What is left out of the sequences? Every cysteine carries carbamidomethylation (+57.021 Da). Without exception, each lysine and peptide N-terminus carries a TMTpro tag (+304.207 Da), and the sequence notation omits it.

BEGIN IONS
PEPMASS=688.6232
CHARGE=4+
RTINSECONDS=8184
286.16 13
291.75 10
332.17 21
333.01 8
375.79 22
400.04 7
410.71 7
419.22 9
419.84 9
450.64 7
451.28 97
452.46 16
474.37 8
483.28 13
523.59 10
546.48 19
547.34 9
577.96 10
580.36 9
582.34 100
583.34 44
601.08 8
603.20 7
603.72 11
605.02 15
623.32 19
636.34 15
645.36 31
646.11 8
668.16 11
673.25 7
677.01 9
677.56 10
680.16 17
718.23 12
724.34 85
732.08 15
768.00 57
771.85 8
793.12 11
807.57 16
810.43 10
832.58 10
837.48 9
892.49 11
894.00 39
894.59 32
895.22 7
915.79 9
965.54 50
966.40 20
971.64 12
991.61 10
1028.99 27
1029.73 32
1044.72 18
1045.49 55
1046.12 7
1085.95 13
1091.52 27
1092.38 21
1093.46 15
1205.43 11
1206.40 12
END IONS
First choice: LQFGSQPQVYNDFLDIMK
Probability correct: 0.90
Elemental formula: C114[13C]14H197N25[15N]4O35S
Calculated monoisotopic mass: 2750.4599 Da
Mass error: +1.4 ppm
Backbone bonds with an ion: 8 of 17
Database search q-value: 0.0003
Measured neutral mass: 2750.464 Da
Order not fixed by the main ion series: L1-Q2, F3-S5, P7-V9, Y10-L14
Peaks accounted for: 291.75 [y2^2]; 451.28 [y1]; 452.46 [y1+i]; 546.48 [b2]; 547.34 [b2+i]; 582.34 [y2]; 583.34 [y2+i]; 636.34 [b9-H2O^2]; 645.36 [b9^2]; 732.08 [y9^2]; 810.43 [y4]; 832.58 [b12-H2O^2]; 837.48 [b5]; 894.00 [y12^2]; 965.54 [b6]; 966.40 [b6+i]; 971.64 [b14^2]; 1028.99 [b15^2]; 1045.49 [b7-NH3]; 1085.95 [b16^2]

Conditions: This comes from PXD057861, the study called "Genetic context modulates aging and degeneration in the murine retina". The sample was taken from Mus musculus. The sample: material: retina; mixed conditions: nine mouse strains at 4, 12 and 18 months, both sexes, plus pooled carrier channel. Digest: trypsin. How were the spectra acquired? On Orbitrap Eclipse, using CID. Fragment m/z values are accurate only to about 0.5.